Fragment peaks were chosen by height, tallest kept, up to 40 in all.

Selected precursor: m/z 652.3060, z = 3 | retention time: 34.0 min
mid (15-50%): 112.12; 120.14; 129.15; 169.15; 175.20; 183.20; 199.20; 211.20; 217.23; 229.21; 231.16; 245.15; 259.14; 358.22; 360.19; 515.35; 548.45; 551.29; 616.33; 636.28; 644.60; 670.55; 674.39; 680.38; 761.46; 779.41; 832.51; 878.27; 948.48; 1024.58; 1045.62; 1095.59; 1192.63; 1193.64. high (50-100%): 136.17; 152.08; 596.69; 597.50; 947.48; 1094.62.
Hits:
* EELDEFPASEKEFASAR (very strong, 99%)
Mods: none; Chemical formula: C85H127N21O32; Theoretical neutral mass: 1953.8956 Da; Precursor error: +0.3 ppm; Share of listed intensity explained: 33%; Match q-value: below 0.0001; Protein: NAD-dependent dihydropyrimidine dehydrogenase subunit PreT (preT, Q8X645); Location: 286-302; Protein's organism: Escherichia coli; Measured neutral mass: 1953.896 Da; Residues whose order the peaks leave open: L3-E5, S9-K11, F13-A16
Annotation:
immonium F	120.14
y1	175.20
y2-NH3	229.21
a2	231.16
b2	259.14
y10²⁺	548.45
y5	551.29
y11²⁺	596.69
b5	616.33
y12²⁺	670.55
y6	680.38
y9	1024.58
y11	1192.63
y11 M+1	1193.64

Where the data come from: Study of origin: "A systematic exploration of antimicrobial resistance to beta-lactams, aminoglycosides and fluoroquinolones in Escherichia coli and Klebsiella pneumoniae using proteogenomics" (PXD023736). Material from Escherichia coli was analysed. Sample details: material: cell pellet; medium: Mueller-Hinton II broth; time: overnight culture. Digest: trypsin. MS2 spectra: HCD, acquired on Orbitrap Fusion Lumos. MS2 resolution: low (0.5 m/z tolerance).